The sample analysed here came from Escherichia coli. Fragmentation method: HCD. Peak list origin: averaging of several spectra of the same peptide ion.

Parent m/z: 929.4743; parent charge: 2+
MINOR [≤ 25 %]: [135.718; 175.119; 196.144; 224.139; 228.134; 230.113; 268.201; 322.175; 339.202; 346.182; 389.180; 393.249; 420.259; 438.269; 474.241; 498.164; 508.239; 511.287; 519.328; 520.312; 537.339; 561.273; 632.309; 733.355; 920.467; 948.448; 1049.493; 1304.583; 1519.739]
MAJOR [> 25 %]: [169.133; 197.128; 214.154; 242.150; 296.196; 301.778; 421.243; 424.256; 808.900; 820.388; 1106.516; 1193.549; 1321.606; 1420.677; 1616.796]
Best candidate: QLPVVQSGTQSTASQGNR
Posterior probability: 99%
Calculated monoisotopic mass: 1856.9341 Da | Species: Escherichia coli | Order not shown by the fragments: Q1-L2, G16-N17
Peak identities: internal PV-CO (169.133), y1 (175.119), internal PV (197.128), a2 (214.154), b2-H2O (224.139), internal VQ (228.134), internal TQ (230.113), b2 (242.150), internal PVV (296.196), b3-NH3 (322.175), b3 (339.202), y3 (346.182), b4-H2O (420.259), b4-NH3 (421.243), internal PVVQ (424.256), b4 (438.269), y4 (474.241), internal PVVQS (511.287), b5-H2O (519.328), b5-NH3 (520.312), b5 (537.339), y5 (561.273), y6 (632.309), y7 (733.355), y16²⁺ (808.900), y8 (820.388), precursor-H2O²⁺ (920.467), y9 (948.448), y10 (1049.493), y11 (1106.516), y12 (1193.549), y13-NH3 (1304.583), y13 (1321.606), y14 (1420.677), y15 (1519.739), y16 (1616.796)